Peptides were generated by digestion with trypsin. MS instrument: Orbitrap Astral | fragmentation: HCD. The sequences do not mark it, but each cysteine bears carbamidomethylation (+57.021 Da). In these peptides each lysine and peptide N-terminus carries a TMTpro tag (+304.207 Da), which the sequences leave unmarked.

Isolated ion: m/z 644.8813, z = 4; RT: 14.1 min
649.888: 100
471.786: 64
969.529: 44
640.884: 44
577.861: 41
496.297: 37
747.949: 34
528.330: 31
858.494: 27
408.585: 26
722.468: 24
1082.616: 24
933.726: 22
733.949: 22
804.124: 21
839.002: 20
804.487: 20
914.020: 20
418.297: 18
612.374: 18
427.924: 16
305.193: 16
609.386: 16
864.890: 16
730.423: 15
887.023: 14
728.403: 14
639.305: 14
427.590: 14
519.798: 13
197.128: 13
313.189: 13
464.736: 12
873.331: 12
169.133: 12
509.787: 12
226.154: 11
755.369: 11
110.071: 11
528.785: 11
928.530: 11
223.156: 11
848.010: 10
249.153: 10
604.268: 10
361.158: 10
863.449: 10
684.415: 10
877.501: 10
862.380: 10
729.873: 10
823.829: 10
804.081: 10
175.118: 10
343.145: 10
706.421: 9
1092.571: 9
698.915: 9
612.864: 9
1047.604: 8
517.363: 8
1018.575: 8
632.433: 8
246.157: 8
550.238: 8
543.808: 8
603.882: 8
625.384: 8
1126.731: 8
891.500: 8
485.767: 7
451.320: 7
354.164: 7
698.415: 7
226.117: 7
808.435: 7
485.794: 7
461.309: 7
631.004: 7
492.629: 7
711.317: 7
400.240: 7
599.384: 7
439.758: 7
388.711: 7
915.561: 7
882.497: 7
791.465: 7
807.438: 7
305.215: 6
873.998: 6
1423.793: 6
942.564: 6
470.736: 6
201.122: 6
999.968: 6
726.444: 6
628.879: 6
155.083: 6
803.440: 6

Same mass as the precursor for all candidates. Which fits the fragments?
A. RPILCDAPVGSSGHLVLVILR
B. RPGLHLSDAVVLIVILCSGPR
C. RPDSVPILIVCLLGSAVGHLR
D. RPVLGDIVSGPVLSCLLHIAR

Answer: D
Ion matches (b and y): 2 for A, 3 for B, 2 for C and 19 for D.

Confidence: almost certain
Identified fragments: [(649.888, "b10²⁺"), (471.786, "b6²⁺"), (969.529, "y8"), (640.884, "b10-H2O²⁺"), (577.861, "b8²⁺"), (496.297, "y4"), (747.949, "b12²⁺"), (528.330, "b7²⁺"), (722.468, "y6"), (1082.616, "y9"), (839.002, "b14-H2O²⁺"), (804.487, "b13²⁺"), (612.374, "b9-H2O²⁺"), (305.193, "y5²⁺"), (609.386, "y5"), (197.128, "internal PV"), (169.133, "internal PV-CO"), (110.071, "imm H"), (848.010, "b14²⁺"), (175.118, "y1"), (698.915, "b11²⁺ iso1"), (612.864, "b9-NH3²⁺"), (246.157, "y2"), (698.415, "b11²⁺"), (461.309, "b1"), (882.497, "y7"), (305.215, "cleaved tag"), (942.564, "b6"), (201.122, "internal LS")]